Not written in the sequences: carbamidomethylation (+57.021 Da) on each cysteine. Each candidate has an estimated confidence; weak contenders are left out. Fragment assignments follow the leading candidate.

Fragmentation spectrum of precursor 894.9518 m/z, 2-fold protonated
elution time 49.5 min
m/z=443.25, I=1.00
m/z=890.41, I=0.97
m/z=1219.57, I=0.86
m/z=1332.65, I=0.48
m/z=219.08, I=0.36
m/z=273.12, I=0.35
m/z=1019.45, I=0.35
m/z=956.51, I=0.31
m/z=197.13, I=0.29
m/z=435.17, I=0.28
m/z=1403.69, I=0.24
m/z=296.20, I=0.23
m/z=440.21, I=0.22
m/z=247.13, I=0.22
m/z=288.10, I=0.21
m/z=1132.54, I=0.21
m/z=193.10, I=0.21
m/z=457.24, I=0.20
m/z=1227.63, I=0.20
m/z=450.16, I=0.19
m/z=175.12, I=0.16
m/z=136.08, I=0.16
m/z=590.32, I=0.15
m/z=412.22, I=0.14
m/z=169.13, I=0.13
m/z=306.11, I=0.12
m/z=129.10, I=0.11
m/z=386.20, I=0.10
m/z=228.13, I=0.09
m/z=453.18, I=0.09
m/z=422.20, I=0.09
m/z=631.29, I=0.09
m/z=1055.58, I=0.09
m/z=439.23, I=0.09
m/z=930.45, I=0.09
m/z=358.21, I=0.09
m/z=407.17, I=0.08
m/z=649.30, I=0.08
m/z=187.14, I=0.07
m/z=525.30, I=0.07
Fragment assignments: 175.12 -> y1 | 890.41 -> y8 | 1019.45 -> y9 | 1132.54 -> y10 | 1219.57 -> y11 | 1332.65 -> y12 | 1403.69 -> y13 | 273.12 -> b3 | 386.20 -> b4 | 457.24 -> b5 | 358.21 -> y3-17 | 439.23 -> b5-18 | 440.21 -> b5-17 | 228.13 -> internal-NL | 443.25 -> internal-ISLE
Top candidate: TGNLAISLEPCNSGLSR [99%]
Modified residues: only the fixed ones
Formula: C73H125N23O27S
Calculated mass: 1787.8836 Da
Precursor mass error: +3.0 ppm
Bonds covered: 8 of 16
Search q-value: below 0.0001
Protein's organism: Phaeodactylum tricornutum
Measured neutral mass: 1787.889 Da
Order taken from the database: T1-N3, P10-S16

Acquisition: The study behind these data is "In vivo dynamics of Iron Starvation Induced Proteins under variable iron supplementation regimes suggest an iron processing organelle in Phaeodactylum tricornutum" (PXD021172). The biological material was derived from Phaeodactylum tricornutum. Conditions of this sample: material: cells. Digested with trypsin. What were the spectra measured on? Q Exactive Plus.